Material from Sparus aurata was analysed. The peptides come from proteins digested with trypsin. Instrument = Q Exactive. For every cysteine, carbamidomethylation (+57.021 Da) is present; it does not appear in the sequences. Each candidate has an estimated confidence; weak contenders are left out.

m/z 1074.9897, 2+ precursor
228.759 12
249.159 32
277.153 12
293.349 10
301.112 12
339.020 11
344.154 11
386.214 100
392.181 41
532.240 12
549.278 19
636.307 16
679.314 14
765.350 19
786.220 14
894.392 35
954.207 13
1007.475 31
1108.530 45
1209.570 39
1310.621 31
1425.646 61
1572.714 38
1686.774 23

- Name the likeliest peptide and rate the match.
  LYDANFDTTTLEESYPGGR
How sure: high

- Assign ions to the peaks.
  386.214	y(4)
549.278	y(5)
636.307	y(6)
765.350	y(7)
894.392	y(8)
1007.475	y(9)
1108.530	y(10)
1209.570	y(11)
1310.621	y(12)
1425.646	y(13)
1572.714	y(14)
1686.774	y(15)
277.153	b(2)
392.181	b(3)
249.159	a(2)
301.112	internal DAN

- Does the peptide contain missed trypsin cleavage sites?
  Missed cleavages: none.

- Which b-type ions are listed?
  b2 and b3.

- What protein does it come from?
  Sushi domain-containing protein (A0A671VP38), residues 35 to 53 (not unique: other genes encoding it, 1).